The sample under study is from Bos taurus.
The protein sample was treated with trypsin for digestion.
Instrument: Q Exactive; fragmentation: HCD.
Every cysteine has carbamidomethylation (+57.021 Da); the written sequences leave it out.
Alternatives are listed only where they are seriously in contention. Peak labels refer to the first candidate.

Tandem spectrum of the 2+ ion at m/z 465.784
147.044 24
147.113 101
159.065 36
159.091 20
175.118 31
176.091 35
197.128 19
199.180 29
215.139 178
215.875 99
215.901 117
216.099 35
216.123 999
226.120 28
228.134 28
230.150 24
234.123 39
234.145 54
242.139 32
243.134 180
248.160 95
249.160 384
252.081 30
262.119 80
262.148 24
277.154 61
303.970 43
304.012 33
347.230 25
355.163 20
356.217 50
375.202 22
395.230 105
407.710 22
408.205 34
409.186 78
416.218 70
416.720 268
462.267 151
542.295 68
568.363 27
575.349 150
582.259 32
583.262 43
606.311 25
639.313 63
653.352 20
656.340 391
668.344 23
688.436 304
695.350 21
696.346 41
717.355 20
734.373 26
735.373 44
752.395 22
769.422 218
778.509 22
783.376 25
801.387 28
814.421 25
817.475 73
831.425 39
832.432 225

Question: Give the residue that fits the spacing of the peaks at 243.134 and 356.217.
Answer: The match is leucine or isoleucine (L/I): gap 113.083, residue mass 113.084.

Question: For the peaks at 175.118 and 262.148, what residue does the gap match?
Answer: The spacing comes out at 87.030. That corresponds to serine (S), residue mass 87.032.

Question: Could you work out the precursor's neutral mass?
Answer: The value is 929.553 Da, the product of (m/z − 1.00728) and 2.

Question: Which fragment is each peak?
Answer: 175.118 (y_1), 215.139 (a_2), 243.134 (b_2), 262.148 (y_2), 356.217 (b_3), 462.267 (y_4), 575.349 (y_5), 688.436 (y_6), 817.475 (y_7)

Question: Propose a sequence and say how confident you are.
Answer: LELLSLSR (99%)

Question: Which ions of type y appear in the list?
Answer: y1, y2, y4, y5, y6 and y7.

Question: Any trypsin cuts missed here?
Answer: There are none.

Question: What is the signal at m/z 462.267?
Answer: Peak m/z 462.267 -> y_4: the last 4 residues (SLSR), charge 1+.

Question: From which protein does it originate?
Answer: Serine/threonine-protein kinase/endoribonuclease IRE2 (ERN2, E1B8J7), residues 397 to 404 (shared; other genes: 1).